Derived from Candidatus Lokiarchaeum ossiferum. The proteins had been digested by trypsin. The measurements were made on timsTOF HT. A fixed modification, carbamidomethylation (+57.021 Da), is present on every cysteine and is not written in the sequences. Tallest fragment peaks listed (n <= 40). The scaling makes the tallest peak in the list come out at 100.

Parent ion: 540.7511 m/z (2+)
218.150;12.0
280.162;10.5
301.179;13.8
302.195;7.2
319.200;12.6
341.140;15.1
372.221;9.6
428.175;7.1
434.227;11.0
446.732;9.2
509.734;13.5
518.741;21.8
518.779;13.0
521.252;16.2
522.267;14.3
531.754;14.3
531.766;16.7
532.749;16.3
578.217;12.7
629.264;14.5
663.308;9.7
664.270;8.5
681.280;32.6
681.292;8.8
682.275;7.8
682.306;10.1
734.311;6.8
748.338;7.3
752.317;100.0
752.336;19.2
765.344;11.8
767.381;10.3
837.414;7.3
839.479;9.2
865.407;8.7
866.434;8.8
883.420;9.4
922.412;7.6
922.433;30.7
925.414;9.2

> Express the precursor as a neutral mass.
1079.488 Da, the result of (m/z minus 1.00728) times 2.

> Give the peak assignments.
{"y2": 218.150, "y3": 319.200, "y4": 434.227, "y5": 521.252, "prec-H2O^2+": 531.754, "b7-H2O": 629.264, "y6-NH3": 664.270, "y6": 681.292, "y7-H2O": 734.311, "y7": 752.317, "y8": 865.407, "y9": 922.433}

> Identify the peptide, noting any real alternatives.
  GTGLACSDTAK [99%]

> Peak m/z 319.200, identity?
The identity of the m/z 319.200 peak is y3: the last 3 residues (TAK), charge 1+.

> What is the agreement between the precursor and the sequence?
Taking 540.7531 as the calculated m/z, the error equals -3.8 ppm.